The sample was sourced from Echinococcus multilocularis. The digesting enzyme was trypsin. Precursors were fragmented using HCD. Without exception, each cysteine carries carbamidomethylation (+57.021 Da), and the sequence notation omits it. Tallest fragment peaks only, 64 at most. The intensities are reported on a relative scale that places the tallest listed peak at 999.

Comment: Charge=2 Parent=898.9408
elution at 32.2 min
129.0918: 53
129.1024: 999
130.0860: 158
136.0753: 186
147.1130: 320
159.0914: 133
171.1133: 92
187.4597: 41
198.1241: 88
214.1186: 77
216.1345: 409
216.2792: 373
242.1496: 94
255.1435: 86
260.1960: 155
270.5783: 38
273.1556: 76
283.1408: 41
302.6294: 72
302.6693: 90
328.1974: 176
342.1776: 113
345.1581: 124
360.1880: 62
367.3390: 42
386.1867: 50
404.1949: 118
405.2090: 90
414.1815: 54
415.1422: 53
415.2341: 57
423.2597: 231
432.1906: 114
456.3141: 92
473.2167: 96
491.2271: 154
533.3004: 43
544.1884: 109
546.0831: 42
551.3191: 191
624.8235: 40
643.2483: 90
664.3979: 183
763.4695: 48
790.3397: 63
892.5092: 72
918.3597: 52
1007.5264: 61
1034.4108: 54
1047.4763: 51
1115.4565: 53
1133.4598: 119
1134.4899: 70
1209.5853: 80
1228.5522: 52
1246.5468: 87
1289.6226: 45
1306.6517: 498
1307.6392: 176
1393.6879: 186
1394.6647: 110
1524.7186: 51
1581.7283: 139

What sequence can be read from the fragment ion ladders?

Given a precursor m/z of 898.9408 and a charge of 2+, the neutral mass equals 1795.867 Da.

y series, reading in from the C-terminus, initial value water plus a proton (19.018):
y1 147.1130: +128.0952 = K
y2 260.1960: +113.0830 = L/I
y3 423.2597: +163.0637 = Y
y4 551.3191: +128.0594 = Q
y5 664.3979: +113.0788 = L/I
y6 763.4695: +99.0716 = V
y7 892.5092: +129.0397 = E
y8 1007.5264: +115.0172 = D
y10 1209.5853: +202.0589 = perhaps A + M, or D + S (order unknown)
y11 1306.6517: +97.0664 = P
y12 1393.6879: +87.0362 = S
y13 1524.7186: +131.0307 = M
y14 1581.7283: +57.0097 = G
Remainder from the last y ion to MH+: 215.15 = perhaps K + S (order unknown)

The b series goes from the N-terminus, and its starting value is a proton (1.007):
b2 216.1345: +215.1272 = perhaps K + S (order unknown)
b3 273.1556: +57.0211 = G
b4 404.1949: +131.0393 = M
b5 491.2271: +87.0322 = S
b ion 790.3397: +299.1126 = an unresolved gap
b ion 1034.4108: +244.0711 = perhaps D + E, or M(+15.99) + P (order unknown)
b ion 1133.4598: +99.0490 = V
b ion 1246.5468: +113.0870 = L/I

From these steps alone: [215.1272 Da]GMSP[202.0589 Da]DEVLQYLK. Leu and Ile weigh the same, so both are written L.

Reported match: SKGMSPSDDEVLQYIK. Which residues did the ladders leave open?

215.1272 Da is SK, whose residues add up to 215.127.
202.0589 Da is SD, whose residues add up to 202.059.
Total: 1795.866 Da calculated, 1795.867 Da from the precursor.

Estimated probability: 99%
Matched peaks: y1 at 147.1130, y2 at 260.1960, y3 at 423.2597, y4 at 551.3191, y5 at 664.3979, y6 at 763.4695, y7 at 892.5092, y8 at 1007.5264, y10 at 1209.5853, y11 at 1306.6517, y12 at 1393.6879, y13 at 1524.7186, y14 at 1581.7283, b2 at 216.1345, b3 at 273.1556, b4 at 404.1949, b5 at 491.2271, b8 at 790.3397, b10 at 1034.4108, b11 at 1133.4598, b12 at 1246.5468, y1-18 at 129.1024, y1-17 at 130.0860, y11-17 at 1289.6226, b2-18 at 198.1241, b3-18 at 255.1435, b4-18 at 386.1867, b5-18 at 473.2167, b11-18 at 1115.4565, b12-18 at 1228.5522, internal LQ at 242.1496, internal LQY at 405.2090, internal PSDD at 415.1422, internal PSDDE at 544.1884, imm. Y at 136.0753